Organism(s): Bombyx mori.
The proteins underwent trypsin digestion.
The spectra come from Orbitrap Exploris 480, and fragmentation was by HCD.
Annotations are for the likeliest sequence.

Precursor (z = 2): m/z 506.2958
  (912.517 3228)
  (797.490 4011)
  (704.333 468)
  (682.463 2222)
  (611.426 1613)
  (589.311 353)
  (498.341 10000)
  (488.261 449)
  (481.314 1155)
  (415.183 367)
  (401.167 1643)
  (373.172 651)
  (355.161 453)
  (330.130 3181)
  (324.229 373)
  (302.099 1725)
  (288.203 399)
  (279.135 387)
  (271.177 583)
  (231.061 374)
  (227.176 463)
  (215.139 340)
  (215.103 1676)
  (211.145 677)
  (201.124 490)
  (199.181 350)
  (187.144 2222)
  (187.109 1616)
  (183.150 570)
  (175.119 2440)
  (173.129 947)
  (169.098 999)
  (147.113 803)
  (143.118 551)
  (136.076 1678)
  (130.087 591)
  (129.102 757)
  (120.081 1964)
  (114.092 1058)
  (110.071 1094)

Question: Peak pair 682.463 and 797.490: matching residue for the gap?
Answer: The residue mass of aspartate (D) is 115.027, which matches the gap of 115.027.

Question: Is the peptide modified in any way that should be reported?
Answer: Nope.

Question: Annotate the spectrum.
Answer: 175.12 is y1 +R, 288.20 is y2 +L, 498.34 is y4 +PI, 611.43 is y5 +I, 682.46 is y6 +A, 797.49 is y7 +D, 912.52 is y8 +D, 215.10 is b2 +VD, 330.13 is b3 +D, 401.17 is b4 +A, 271.18 is y2-NH3, 481.31 is y4-NH3, 187.11 is a2, 373.17 is a4, 183.15 is internal IP-CO, 199.18 is internal IL-CO, 211.15 is internal IP, 227.18 is internal IL, 231.06 is internal DD, 302.10 is internal DDA, 324.23 is internal IPI, 415.18 is internal DDAI

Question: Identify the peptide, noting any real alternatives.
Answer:
* VDDAIPILR | 0.99